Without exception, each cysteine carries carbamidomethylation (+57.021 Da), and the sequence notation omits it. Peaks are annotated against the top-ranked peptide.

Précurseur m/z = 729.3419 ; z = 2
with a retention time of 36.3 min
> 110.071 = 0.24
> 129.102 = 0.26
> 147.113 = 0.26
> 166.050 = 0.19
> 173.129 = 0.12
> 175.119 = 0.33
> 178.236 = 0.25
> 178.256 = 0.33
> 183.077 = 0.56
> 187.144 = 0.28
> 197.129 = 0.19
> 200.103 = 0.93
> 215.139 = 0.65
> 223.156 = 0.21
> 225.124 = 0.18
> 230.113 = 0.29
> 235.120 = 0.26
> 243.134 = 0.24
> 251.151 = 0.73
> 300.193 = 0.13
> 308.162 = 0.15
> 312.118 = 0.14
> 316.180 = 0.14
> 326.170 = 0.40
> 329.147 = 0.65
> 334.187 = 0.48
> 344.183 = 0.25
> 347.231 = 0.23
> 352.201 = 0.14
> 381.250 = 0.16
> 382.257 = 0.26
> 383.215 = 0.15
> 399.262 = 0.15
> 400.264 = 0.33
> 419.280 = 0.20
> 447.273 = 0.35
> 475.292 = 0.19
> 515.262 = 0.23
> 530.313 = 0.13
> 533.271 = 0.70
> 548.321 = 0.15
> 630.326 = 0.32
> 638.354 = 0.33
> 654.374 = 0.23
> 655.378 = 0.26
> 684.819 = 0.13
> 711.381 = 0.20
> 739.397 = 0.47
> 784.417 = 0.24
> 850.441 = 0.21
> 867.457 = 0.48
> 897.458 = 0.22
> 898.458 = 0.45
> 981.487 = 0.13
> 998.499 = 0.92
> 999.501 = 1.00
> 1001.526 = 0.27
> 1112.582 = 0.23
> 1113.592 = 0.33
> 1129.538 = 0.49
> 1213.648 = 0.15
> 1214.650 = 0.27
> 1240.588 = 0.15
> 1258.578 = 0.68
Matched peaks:
y1 147.113
y3 347.231
y4 475.292
y5 638.354
y6 739.397
y7 867.457
y8 998.499
y9 1129.538
y10 1258.578
b2 200.103
b3 329.147
y1-H2O 129.102
y7-NH3 850.441
y8-NH3 981.487
y10-H2O 1240.588
y11-H2O 2+ 684.819
b2-NH3 183.077
b3-NH3 312.118
y8 13C 999.501
Proposed peptides:
1. AQEMMQTYQTVK (99%)
Modified residues: none; Chemical formula: C61H100N16O21S2; Monoisotopic mass: 1456.6690 Da; Precursor mass error: +0.1 ppm; Measured neutral mass: 1456.669 Da

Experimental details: Sample origin: Moorella thermoacetica ATCC 39073. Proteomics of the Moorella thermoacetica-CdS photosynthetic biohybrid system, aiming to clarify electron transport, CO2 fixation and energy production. Sample conditions: strain: ATCC 39073. Cleavage enzyme: trypsin. MS2 spectra: HCD, acquired on Orbitrap Fusion Lumos.